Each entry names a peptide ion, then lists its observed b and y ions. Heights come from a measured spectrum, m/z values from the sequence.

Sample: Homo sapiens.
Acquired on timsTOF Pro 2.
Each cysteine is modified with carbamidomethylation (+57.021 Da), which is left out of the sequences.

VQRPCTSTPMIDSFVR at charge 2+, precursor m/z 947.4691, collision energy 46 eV
1) 384.24;45 b3
2) 421.26;61 y3
3) 508.29;100 y4
4) 736.40;54 y6
5) 742.37;41 b6
6) 930.45;58 b8
7) 1158.54;4 b10
8) 1386.65;14 b12
9) 1413.65;26 y12
10) 1510.70;28 y13

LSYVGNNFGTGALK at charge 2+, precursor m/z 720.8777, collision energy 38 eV
1) 260.20;65 y2
2) 331.23;24 y3
3) 364.19;48 b3
4) 388.26;18 y4
5) 463.26;19 b4
6) 489.30;19 y5
7) 520.28;36 b5
8) 546.32;23 y6
9) 693.39;26 y7
10) 748.36;37 b7
11) 807.44;34 y8
12) 921.48;16 y9
13) 952.45;11 b9
14) 978.50;100 y10
15) 1077.57;36 y11
16) 1240.63;7 y12
17) 1327.66;14 y13

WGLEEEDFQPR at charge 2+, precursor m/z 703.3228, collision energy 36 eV
1) 244.11;81 b2
2) 272.17;100 y2
3) 400.23;30 y3
4) 547.30;85 y4
5) 662.33;73 y5
6) 791.37;45 y6
7) 920.41;37 y7
8) 1049.45;33 y8
9) 1162.54;47 y9
10) 1219.56;40 y10

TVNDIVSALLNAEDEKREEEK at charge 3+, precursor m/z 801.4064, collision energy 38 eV
1) 315.17;44 b3
2) 430.19;52 b4
3) 534.24;27 y4
4) 543.28;38 b5
5) 745.36;43 y12 2+
6) 837.42;59 y14 2+
7) 880.94;83 y15 2+
8) 930.47;32 y16 2+
9) 947.48;29 y7
10) 1044.53;31 y18 2+
11) 1062.51;21 y8
12) 1101.55;100 y19 2+
13) 1191.55;17 y9
14) 1262.59;48 y10
15) 1376.63;11 y11

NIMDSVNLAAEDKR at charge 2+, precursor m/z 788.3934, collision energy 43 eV
1) 228.13;41 b2
2) 303.21;58 y2
3) 359.17;43 b3
4) 474.20;34 b4
5) 547.28;43 y4
6) 618.32;91 y5
7) 689.36;100 y6
8) 802.44;73 y7
9) 916.48;46 y8
10) 1015.55;64 y9
11) 1102.59;54 y10
12) 1217.61;43 y11
13) 1348.65;58 y12

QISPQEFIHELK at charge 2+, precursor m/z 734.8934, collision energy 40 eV
1) 329.18;86 b3
2) 389.24;35 y3
3) 426.23;100 b4
4) 526.30;51 y4
5) 554.29;47 b5
6) 639.38;57 y5
7) 786.45;90 y6
8) 915.49;70 y7
9) 1140.60;72 y9
10) 1227.64;76 y10

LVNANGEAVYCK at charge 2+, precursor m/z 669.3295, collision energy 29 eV
1) 307.14;65 y2
2) 470.21;69 y3
3) 512.28;91 b5
4) 640.31;69 y5
5) 769.35;46 y6
6) 769.38;58 b8
7) 826.38;43 y7
8) 868.45;43 b9
9) 940.42;30 y8
10) 1011.46;76 y9
11) 1125.50;100 y10

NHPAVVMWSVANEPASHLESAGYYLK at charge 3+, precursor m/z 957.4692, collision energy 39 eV
1) 519.27;45 b5
2) 586.32;49 y4
3) 618.34;27 b6
4) 714.38;17 y6
5) 718.36;66 y13 2+
6) 749.38;67 b7
7) 801.41;33 y7
8) 845.90;100 b16 2+
9) 875.43;34 y16 2+
10) 930.46;14 y8
11) 1127.04;52 y20 2+
12) 1224.57;38 b23 2+
13) 1306.64;22 b12
14) 1310.15;38 y24 2+

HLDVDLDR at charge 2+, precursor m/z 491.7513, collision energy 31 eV
1) 403.23;78 y3
2) 465.25;49 b4
3) 518.26;76 y4
4) 580.27;28 b5
5) 617.33;48 y5
6) 732.35;100 y6
7) 845.44;68 y7

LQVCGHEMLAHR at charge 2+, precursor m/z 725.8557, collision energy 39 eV
1) 341.22;89 b3
2) 383.21;77 y3
3) 496.30;73 y4
4) 558.27;55 b5
5) 627.34;40 y5
6) 695.33;65 b6
7) 756.38;52 y6
8) 893.44;57 y7
9) 950.46;100 y8
10) 955.41;82 b8
11) 1110.49;95 y9
12) 1209.56;38 y10
13) 1276.59;55 b11

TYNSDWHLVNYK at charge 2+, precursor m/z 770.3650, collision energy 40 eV
1) 265.12;39 b2
2) 310.18;35 y2
3) 379.16;25 b3
4) 424.22;51 y3
5) 523.29;39 y4
6) 581.22;23 b5
7) 636.37;52 y5
8) 767.30;32 b6
9) 773.43;100 y6
10) 904.36;29 b7
11) 959.51;13 y7
12) 1074.54;3 y8
13) 1116.51;16 b9
14) 1161.57;23 y9
15) 1230.55;21 b10
16) 1275.61;28 y10

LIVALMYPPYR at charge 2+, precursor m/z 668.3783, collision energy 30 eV
1) 227.18;34 b2
2) 326.24;34 b3
3) 338.18;26 y2
4) 397.28;53 b4
5) 435.24;19 y3
6) 510.36;41 b5
7) 532.29;86 y4
8) 641.41;11 b6
9) 695.35;75 y5
10) 804.47;17 b7
11) 826.39;100 y6
12) 901.52;24 b8
13) 939.48;19 y7
14) 1010.51;12 y8
15) 1109.58;34 y9
16) 1222.67;23 y10

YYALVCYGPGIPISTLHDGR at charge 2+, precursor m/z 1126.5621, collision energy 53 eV
1) 511.26;73 b4
2) 610.32;39 b5
3) 933.42;27 b7
4) 995.53;83 y9
5) 1262.69;100 y12